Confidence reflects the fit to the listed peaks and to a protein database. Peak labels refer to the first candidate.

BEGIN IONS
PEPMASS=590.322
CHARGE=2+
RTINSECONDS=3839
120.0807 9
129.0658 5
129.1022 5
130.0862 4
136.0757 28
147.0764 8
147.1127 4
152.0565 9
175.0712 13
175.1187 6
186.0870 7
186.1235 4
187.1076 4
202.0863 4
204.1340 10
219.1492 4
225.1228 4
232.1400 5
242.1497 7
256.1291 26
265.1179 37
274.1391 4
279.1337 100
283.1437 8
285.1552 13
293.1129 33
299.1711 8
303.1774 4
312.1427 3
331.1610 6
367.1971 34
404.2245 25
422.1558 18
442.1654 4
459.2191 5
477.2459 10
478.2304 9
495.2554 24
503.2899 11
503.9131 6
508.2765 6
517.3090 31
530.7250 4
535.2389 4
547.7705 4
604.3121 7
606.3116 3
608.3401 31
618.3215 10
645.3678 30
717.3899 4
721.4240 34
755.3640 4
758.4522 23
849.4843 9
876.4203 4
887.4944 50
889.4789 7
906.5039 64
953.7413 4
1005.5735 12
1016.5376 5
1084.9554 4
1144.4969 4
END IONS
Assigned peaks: 147.11 -> y1, 204.13 -> y2, 367.20 -> y3, 495.26 -> y4, 608.34 -> y5, 721.42 -> y6, 849.48 -> y7, 906.50 -> y8, 1005.57 -> y9, 503.29 -> y9²⁺, 175.07 -> b2, 274.14 -> b3, 331.16 -> b4, 459.22 -> b5, 129.10 -> y1-H2O, 130.09 -> y1-NH3, 186.12 -> y2-H2O, 187.11 -> y2-NH3, 477.25 -> y4-H2O, 478.23 -> y4-NH3, 889.48 -> y8-NH3, 256.13 -> b3-H2O, 147.08 -> a2, 285.16 -> VGQ internal, 299.17 -> GQI internal, 136.08 -> imm Y
Proposed peptides:
#1 SSVGQIIQYGK, 0.99
Modifications: none
Theoretical neutral mass: 1178.6295 Da
Cleavages seen: 9 of 10
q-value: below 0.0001
Protein: PDZ domain-containing protein (CHLRE_02g088400v5, A0A2K3E132)
Organism: Chlamydomonas reinhardtii
Neutral mass: 1178.629 Da
Order not shown by the fragments: none

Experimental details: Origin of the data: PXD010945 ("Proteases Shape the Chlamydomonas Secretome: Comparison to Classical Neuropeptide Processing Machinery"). Origin (species): Chlamydomonas reinhardtii. Conditions of this sample: material: soluble secretome of mating gametes; extract: SDS-PAGE gel slice, tryptic digest. Cleaved with trypsin. The measurements were made on Orbitrap Fusion.